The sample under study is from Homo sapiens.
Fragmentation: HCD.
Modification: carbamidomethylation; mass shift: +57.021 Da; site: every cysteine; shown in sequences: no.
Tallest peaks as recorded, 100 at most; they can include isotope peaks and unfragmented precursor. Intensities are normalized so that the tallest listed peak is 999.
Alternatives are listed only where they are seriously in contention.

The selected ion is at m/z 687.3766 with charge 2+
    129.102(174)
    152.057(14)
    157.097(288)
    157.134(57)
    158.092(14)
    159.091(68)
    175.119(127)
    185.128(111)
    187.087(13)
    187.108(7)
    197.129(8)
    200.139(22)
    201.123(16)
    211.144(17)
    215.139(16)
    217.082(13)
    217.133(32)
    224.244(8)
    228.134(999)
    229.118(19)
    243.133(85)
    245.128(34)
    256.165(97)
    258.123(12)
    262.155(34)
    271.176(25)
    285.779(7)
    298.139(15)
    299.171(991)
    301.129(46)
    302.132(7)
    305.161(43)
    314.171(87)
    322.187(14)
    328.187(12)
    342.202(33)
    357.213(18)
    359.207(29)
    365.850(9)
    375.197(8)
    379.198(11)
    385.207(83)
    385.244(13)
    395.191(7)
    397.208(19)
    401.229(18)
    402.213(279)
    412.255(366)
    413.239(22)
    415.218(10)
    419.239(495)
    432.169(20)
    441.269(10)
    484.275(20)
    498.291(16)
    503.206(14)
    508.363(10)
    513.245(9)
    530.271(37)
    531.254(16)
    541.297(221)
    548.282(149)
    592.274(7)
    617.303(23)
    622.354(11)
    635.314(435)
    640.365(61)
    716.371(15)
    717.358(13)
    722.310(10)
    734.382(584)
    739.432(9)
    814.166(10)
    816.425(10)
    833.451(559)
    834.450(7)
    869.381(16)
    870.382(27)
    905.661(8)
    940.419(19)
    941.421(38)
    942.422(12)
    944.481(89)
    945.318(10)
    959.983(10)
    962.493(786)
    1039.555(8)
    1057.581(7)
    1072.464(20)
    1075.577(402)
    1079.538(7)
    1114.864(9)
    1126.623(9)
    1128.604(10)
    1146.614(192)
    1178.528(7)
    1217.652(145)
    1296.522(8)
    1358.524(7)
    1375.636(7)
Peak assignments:
  175.119 y1
  322.187 y2
  419.239 y3
  548.282 y4
  635.314 y5
  734.382 y6
  833.451 y7
  962.493 y8
  1075.577 y9
  1146.614 y10
  1217.652 y11
  157.097 b1
  228.134 b2
  299.171 b3
  412.255 b4
  541.297 b5
  640.365 b6
  739.432 b7
  158.092 y1-NH3
  305.161 y2-NH3
  401.229 y3-H2O
  402.213 y3-NH3
  530.271 y4-H2O
  531.254 y4-NH3
  617.303 y5-H2O
  716.371 y6-H2O
  717.358 y6-NH3
  816.425 y7-NH3
  944.481 y8-H2O
  1128.604 y10-H2O
  622.354 b6-H2O
  129.102 a1
  200.139 a2
  271.176 a3
  157.134 internal AL-CO
  185.128 internal AL
  187.108 internal VS
  201.123 internal EV-CO
  215.139 internal LE-CO
  217.082 internal SE
  217.133 internal PF-CO
  229.118 internal EV
  243.133 internal LE
  245.128 internal PF
  256.165 internal AAL
  314.171 internal ALE
  328.187 internal EVV
  342.202 internal LEV
  385.207 internal AALE
  413.239 internal ALEV
  415.218 internal EVVS
  441.269 internal LEVV
  834.450 y7 M+1
ID: (+43.01)-LAALEVVSEPFR
Reliability: 0.99
PTMs: carbamylation on the N-terminus | Calculated mass: 1372.7351 Da | Bond coverage: 11 of 11 | Protein: 26S proteasome non-ATPase regulatory subunit 2 (PSMD2, Q13200) | Species: Homo sapiens